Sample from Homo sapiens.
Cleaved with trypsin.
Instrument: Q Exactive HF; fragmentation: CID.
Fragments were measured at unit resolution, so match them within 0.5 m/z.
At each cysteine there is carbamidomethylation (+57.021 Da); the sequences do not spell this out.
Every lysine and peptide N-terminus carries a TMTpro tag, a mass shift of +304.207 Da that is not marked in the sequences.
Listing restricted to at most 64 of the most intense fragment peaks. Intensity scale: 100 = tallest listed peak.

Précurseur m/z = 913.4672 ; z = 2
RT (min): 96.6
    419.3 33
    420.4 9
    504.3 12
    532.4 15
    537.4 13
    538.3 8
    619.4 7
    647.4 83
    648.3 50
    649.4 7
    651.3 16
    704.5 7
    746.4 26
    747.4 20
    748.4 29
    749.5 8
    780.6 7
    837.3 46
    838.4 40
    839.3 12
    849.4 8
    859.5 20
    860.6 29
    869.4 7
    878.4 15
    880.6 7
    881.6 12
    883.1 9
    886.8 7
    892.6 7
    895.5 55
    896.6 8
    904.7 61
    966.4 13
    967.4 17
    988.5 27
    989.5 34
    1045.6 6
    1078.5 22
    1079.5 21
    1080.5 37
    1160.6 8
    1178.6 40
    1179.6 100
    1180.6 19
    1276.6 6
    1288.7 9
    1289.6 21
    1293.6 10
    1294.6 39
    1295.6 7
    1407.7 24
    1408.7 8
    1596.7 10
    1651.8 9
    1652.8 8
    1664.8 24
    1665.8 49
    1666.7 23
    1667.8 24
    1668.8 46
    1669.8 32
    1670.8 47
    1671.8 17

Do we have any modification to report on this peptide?
No.

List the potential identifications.
* ESQNSLDESLPFR | 99%

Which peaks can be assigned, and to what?
419.3 -> y3, 619.4 -> y5, 748.4 -> y6, 649.4 -> b3, 1078.5 -> b7, 1294.6 -> b9, 1407.7 -> b10, 1651.8 -> b12, 1045.6 -> y9-H2O, 1160.6 -> y10-NH3, 746.4 -> b4-NH3, 1276.6 -> b9-H2O, 532.4 -> y4 or y9++, 904.7 -> parent-H2O++, 420.4 -> y3 M+1, 749.5 -> y6 M+1, 1295.6 -> b9 M+1, 1408.7 -> b10 M+1, 1652.8 -> b12 M+1

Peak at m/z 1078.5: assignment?
Assignment for m/z 1078.5: b7, i.e. the first 7 residues (ESQNSLD), charge 1+.

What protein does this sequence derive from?
Putative RNA polymerase II subunit B1 CTD phosphatase RPAP2 (RPAP2, Q8IXW5), residues 425 to 437.

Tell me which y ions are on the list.
y3, y5 and y6.